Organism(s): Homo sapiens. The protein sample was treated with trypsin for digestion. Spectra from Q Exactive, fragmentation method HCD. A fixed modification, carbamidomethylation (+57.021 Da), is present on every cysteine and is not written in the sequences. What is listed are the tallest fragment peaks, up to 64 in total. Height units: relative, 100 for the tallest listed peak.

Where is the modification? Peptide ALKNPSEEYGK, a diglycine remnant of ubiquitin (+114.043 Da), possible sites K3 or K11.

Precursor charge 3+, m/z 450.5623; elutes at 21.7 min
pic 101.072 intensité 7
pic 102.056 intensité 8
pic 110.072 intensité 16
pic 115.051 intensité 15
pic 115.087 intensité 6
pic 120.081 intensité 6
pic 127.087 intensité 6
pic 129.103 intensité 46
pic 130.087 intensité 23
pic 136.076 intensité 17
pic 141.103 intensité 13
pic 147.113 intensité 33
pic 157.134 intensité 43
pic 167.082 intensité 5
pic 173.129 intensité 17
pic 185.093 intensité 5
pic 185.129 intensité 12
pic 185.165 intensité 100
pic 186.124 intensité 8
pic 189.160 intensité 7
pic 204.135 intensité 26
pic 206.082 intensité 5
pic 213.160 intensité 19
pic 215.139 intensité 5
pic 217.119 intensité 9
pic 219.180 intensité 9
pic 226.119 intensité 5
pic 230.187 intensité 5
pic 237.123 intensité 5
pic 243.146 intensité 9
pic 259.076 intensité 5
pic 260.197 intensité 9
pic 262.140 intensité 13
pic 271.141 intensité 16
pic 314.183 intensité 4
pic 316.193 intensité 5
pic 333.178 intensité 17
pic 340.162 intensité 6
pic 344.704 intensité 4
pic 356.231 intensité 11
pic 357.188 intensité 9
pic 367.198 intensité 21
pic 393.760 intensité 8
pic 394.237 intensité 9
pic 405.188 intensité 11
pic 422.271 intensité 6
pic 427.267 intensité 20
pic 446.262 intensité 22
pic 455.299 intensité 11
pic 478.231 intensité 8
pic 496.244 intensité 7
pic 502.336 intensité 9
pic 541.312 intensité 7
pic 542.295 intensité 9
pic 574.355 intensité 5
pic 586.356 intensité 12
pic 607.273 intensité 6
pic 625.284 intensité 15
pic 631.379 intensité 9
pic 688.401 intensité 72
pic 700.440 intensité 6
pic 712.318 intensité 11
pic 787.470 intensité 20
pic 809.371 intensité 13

y1 at 147.113, y2 at 204.135 and y3 at 367.198 will fit K3 but will not fit K11. The site is K3: ALK[+114.0429]NPSEEYGK.

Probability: 0.99
Fragment matches:
129.10: y1-18
157.13: a2
147.11: y1
204.14: y2
130.09: y1-17
367.20: y3
427.27: b3
136.08: Y immonium
625.28: y5
809.37: y7
185.13: b2
712.32: y6
405.19: y7^2
102.06: E immonium
478.23: y4-18
186.12: y2-18
496.24: y4
541.31: b4
607.27: y5-18